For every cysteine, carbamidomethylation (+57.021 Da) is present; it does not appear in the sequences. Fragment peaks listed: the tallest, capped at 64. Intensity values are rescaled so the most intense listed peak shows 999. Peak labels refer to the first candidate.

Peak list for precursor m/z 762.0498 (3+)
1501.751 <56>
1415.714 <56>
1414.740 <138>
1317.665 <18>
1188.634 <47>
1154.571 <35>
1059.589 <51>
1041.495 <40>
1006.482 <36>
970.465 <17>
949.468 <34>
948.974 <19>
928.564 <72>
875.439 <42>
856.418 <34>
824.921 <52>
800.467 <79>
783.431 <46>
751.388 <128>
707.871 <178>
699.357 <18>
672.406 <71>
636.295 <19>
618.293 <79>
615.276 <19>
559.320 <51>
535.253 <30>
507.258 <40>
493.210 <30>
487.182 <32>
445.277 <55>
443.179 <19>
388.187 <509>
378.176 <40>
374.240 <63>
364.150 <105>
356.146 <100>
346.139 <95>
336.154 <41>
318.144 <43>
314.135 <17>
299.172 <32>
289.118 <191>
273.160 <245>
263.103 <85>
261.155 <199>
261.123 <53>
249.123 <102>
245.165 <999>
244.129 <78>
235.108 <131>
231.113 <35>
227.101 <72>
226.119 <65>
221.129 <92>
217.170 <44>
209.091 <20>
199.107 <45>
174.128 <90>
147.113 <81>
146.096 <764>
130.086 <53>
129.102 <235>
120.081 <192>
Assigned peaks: y1+ at 147.11, y2+ at 261.16, y3+ at 374.24, y4+ at 445.28, y5+ at 559.32, y6+ at 672.41, y7+ at 800.47, y8+ at 928.56, y9+ at 1059.59, y10+ at 1188.63, y11+ at 1317.67, y12+ at 1414.74, y12++ at 707.87, y13+ at 1501.75, y13++ at 751.39, y14++ at 824.92, y15++ at 875.44, y16++ at 948.97, y17++ at 1006.48, b2+ at 273.16, b3+ at 388.19, b4+ at 535.25, b5+ at 636.30, y1-H2O+ at 129.10, y1-NH3+ at 130.09, y2-NH3+ at 244.13, y7-NH3+ at 783.43, y12-NH3++ at 699.36, b5-H2O+ at 618.29, a2+ at 245.17, a4+ at 507.26, int(PE-CO) at 199.11, int(PE-H2O) at 209.09, int(FT-CO) at 221.13, int(PE) at 227.10, int(FT-H2O) at 231.11, int(FS) at 235.11, int(FT) at 249.12, int(FD) at 263.10, int(LNA) at 299.17, int(SPE) at 314.14, int(TFS-H2O) at 318.14, int(TFS) at 336.15, int(DFT-H2O) at 346.14, int(PEE) at 356.15, int(DFT) at 364.15, int(SPEE) at 443.18, int(PEEM) at 487.18, int(PEEMK) at 615.28, Imm-F at 120.08, y16++ 13C at 949.47
Putative IDs:
- (+26.02)-VFDFTFSPEEMKQLNALNK: fairly high, 85%
Precursor error: +1.3 ppm
Share of listed intensity explained: 78%
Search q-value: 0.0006
Protein: Aldo-keto reductase family 1 member A1 (AKR1A1, P14550)
Protein positions: 276-294
Protein's organism: Homo sapiens
Order not fixed by the main ion series: V1-F2

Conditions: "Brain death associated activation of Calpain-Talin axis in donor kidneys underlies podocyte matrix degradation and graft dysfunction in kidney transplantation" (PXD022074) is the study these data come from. The sample was obtained from Homo sapiens. Sample details: run type: fraction series; material: kidney cortex biopsy, pooled; fraction: gel slice 16. The enzyme used for digestion was trypsin. The mass spectrometer was Q Exactive HF.